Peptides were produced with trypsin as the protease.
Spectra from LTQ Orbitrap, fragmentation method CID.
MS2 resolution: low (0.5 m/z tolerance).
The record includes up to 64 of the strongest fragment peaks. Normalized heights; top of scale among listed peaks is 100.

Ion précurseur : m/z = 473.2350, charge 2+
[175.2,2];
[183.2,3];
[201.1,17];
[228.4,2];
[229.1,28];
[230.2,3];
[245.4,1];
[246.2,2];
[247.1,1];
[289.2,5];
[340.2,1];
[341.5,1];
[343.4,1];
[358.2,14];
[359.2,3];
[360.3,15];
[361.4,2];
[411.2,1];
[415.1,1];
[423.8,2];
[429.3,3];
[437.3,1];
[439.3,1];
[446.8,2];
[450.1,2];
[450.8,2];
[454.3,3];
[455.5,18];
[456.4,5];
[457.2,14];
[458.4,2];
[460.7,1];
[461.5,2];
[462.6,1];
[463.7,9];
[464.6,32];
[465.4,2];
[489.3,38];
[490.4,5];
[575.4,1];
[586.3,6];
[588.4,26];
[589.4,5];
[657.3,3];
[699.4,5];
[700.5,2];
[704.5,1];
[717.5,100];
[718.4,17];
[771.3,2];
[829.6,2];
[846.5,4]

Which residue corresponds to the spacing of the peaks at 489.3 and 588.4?
The interval measures 99.1 and matches valine (V), residue mass 99.1.

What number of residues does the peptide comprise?
The peptide is 8 residues long.

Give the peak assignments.
289.2 -> y2+, 360.3 -> y3+, 489.3 -> y4+, 588.4 -> y5+, 717.5 -> y6+, 846.5 -> y7+, 423.8 -> y7++, 229.1 -> b2+, 358.2 -> b3+, 457.2 -> b4+, 586.3 -> b5+, 657.3 -> b6+, 699.4 -> y6-H2O+, 201.1 -> a2+, 429.3 -> a4+, 464.6 -> p-H2O++, 361.4 -> y3+ isotope, 458.4 -> b4+ isotope, 490.4 -> y4+ isotope, 589.4 -> y5+ isotope, 718.4 -> y6+ isotope

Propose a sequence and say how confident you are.
- VEEVEANR | 99%

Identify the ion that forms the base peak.
The peak at m/z 717.5 belongs to y6+, i.e. the last 6 residues (EVEANR), charge 1+.